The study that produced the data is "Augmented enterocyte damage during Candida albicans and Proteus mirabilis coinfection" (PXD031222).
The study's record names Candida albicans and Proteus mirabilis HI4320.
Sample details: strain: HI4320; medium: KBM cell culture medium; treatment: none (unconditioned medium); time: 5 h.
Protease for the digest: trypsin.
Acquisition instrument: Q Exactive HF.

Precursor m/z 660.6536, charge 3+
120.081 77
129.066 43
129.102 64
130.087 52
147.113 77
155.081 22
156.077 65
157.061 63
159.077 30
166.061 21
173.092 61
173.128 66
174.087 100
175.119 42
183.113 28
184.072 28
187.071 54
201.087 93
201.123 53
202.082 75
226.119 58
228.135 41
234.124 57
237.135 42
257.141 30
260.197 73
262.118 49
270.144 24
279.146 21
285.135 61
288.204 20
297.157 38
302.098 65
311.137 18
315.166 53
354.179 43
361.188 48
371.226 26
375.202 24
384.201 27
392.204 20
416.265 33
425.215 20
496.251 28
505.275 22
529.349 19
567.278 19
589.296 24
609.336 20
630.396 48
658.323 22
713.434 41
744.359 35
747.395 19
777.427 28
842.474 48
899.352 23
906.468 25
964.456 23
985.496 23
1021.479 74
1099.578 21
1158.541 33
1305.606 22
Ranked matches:
#1 NSLNFVFHGGSGSSAEEIK [high, 90%]
Theoretical neutral mass: 1978.9385 Da
Mass error: +0.3 ppm
Share of listed intensity explained: 36%
Cleavages seen: 8 of 18
Protein: Fructose-bisphosphate aldolase (fbaA, B4EUH9)
Protein positions: 258-276
Protein's organism: Proteus mirabilis
Measured neutral mass: 1978.939 Da
Peak identities: 174.087 = a2+, 147.113 = y1+, 120.081 = immonium F, 202.082 = b2+, 1021.479 = y11+, 260.197 = y2+, 129.102 = y1-H2O+, 315.166 = b3+, 130.087 = y1-NH3+, 361.188 = internal NFV, 297.157 = b3-H2O+, 1158.541 = y12+, 184.072 = b2-H2O+, 384.201 = internal VFH, 371.226 = y3-H2O+, 375.202 = internal LNF, 964.456 = y10+, 658.323 = b6-NH3+, 1305.606 = y13+